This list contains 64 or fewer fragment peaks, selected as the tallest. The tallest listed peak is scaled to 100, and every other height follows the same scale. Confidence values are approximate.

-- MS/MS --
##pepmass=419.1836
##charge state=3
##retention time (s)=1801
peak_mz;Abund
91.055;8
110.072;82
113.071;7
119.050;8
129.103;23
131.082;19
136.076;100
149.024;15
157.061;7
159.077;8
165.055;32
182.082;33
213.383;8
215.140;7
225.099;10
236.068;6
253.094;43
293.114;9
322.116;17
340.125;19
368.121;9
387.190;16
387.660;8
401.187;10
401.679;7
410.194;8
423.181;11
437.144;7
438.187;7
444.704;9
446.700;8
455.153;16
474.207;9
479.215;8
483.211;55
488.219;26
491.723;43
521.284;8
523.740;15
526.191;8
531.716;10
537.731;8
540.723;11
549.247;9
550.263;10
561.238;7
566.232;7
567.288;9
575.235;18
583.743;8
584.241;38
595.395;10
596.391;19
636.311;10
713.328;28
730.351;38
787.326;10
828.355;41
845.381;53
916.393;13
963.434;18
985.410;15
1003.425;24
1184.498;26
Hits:
1. ASDHDYRTQY, probability 99%
Mods: none
Calculated mass: 1254.5265 Da
Error: +1.9 ppm
Bond coverage: 8 of 9
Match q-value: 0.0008
From protein: Nebulin-related-anchoring protein (NRAP, Q86VF7)
Protein positions: 1376-1385
Protein's organism: Homo sapiens
Assigned peaks:
- 110.072: Imm-H
- 131.082: a2
- 136.076: Imm-Y
- 159.077: b2
- 182.082: y1
- 225.099: internal-DH-CO
- 253.094: internal-DH
- 293.114: y2-NH3
- 322.116: internal-SDH-H2O
- 340.125: internal-SDH
- 368.121: internal-DHD
- 423.181: b7^2
- 455.153: internal-SDHD
- 483.211: y7-NH3^2
- 491.723: y7^2
- 526.191: b5
- 537.731: b9^2
- 540.723: y8-NH3^2
- 550.263: y4-NH3
- 567.288: y4
- 583.743: y9-H2O^2
- 584.241: y9-NH3^2
- 713.328: y5-NH3
- 730.351: y5
- 828.355: y6-NH3
- 845.381: y6
- 1184.498: y9

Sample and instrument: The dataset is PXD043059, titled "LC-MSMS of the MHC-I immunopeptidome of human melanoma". The sample is from Homo sapiens. Sample details: extract: MHC class I immunoprecipitated peptides. Peptides analyzed as is, no protease digest. Spectra from orbitrap.